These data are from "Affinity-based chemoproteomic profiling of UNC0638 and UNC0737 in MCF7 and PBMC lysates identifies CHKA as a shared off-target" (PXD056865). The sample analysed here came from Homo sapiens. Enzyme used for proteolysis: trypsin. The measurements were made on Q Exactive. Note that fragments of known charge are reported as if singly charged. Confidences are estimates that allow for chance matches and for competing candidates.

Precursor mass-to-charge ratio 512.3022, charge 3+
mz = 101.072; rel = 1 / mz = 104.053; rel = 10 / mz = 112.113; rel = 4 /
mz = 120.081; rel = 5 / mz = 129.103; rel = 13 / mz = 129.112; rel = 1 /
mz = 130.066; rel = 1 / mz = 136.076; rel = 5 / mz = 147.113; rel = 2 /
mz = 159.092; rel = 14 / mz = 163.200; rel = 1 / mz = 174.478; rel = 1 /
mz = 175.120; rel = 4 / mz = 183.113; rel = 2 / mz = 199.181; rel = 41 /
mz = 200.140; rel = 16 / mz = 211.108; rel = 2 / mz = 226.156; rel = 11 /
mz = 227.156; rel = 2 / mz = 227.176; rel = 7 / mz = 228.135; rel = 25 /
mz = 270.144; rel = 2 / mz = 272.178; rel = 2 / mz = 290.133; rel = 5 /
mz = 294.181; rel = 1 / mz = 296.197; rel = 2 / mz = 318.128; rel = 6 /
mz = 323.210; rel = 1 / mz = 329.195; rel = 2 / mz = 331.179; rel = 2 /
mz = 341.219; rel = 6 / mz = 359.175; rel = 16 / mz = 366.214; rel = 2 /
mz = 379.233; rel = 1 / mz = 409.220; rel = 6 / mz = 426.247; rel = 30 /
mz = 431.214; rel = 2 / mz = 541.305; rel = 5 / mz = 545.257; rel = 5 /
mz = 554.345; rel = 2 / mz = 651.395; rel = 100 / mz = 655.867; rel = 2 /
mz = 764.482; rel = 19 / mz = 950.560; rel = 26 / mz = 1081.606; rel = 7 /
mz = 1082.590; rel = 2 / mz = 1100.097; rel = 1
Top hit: LLNLMWLPKPPGR
Confidence: almost certain, 99%
Modified residues: none
Matched intensity: 87%
Bond coverage: 10 of 12
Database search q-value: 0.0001
Assigned peaks:
- 104.053: immonium M
- 159.092: immonium W
- 175.120: y1
- 199.181: a2
- 200.140: int(LN-CO)
- 226.156: int(PK)
- 227.176: b2
- 228.135: int(LN)
- 290.133: int(MW-CO)
- 318.128: int(MW)
- 323.210: b3-H2O
- 329.195: y3
- 341.219: b3
- 359.175: int(NLM)
- 409.220: y4-NH3
- 426.247: y4
- 431.214: int(LMW)
- 541.305: y9(2+)
- 545.257: int(NLMW)
- 554.345: y5
- 651.395: y6
- 764.482: y7
- 950.560: y8
- 1081.606: y9